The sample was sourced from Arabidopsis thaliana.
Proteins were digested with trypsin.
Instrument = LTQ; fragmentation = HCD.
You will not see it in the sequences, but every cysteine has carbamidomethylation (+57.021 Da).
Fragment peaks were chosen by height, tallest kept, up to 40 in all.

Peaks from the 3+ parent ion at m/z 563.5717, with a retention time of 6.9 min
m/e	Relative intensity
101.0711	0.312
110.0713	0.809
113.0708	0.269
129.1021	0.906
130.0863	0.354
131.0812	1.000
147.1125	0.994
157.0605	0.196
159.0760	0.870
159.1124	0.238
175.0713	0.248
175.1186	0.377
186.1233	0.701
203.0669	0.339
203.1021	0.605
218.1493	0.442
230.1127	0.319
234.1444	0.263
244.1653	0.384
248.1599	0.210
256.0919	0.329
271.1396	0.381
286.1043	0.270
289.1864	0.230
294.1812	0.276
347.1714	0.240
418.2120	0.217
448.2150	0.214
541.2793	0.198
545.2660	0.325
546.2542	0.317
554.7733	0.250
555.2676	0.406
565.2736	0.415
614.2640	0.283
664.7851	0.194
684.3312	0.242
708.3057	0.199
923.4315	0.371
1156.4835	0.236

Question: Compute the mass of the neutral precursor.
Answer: Applying (m/z − 1.00728) × 3 yields 1687.693 Da.

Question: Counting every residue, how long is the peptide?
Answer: Residue count: 16.

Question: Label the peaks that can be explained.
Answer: 147.11: y1 +K; 218.15: y2 +A; 289.19: y3 +A; 684.33: y6 +EEH; 1156.48: y10; 614.26: y11++ +A; 664.79: y12++ +T; 708.31: y13++ +S; 159.08: b2 +AS; 129.10: y1-H2O; 130.09: y1-NH3; 256.09: b3-H2O; 131.08: a2; 175.07: internal SD-CO; 203.07: internal SD; 110.07: immonium H

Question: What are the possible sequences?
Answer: ASDSTADNNEEEHAAK
Certainty: near certain

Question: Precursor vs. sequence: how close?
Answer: The theoretical m/z is 563.5713, which gives an error of +0.7 ppm.